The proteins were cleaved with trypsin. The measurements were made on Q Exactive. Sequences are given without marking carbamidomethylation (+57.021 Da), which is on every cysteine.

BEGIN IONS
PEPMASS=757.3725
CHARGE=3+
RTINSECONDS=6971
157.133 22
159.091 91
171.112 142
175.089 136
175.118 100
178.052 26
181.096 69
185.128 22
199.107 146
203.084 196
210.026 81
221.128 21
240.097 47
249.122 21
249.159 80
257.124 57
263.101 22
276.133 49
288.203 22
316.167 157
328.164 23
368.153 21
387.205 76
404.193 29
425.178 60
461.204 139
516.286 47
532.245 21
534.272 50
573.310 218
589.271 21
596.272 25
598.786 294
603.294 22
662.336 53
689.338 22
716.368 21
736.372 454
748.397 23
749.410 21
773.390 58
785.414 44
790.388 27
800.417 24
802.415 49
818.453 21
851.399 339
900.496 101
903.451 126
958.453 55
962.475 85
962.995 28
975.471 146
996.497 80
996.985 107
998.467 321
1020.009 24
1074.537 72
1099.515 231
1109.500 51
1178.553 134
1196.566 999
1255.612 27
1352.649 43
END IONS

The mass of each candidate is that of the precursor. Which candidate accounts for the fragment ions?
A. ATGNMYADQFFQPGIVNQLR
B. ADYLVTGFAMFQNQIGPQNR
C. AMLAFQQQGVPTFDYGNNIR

C, sequence AMLAFQQQGVPTFDYGNNIR. Tally of matched b and y ions: 2 for A, 1 for B and 19 for C.

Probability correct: 0.99
Identified fragments:
  175.12 y1
  288.20 y2
  516.29 y4
  573.31 y5
  736.37 y6
  851.40 y7
  998.47 y8
  1099.52 y9
  1196.57 y10
  598.79 y10(2+)
  1352.65 y12
  203.08 b2
  316.17 b3
  387.21 b4
  534.27 b5
  662.34 b6
  790.39 b7
  975.47 b9
  1074.54 b10
  1178.55 y10-18
  1255.61 b12-17
  175.09 a2
  157.13 int LA-28
  171.11 int PT-28
  181.10 int PT-18
  185.13 int LA
  199.11 int PT
  221.13 int TF-28
  249.12 int TF
  257.12 int QQ
  263.10 int FD
  276.13 int FQ
  404.19 int FQQ
  461.20 int PTFD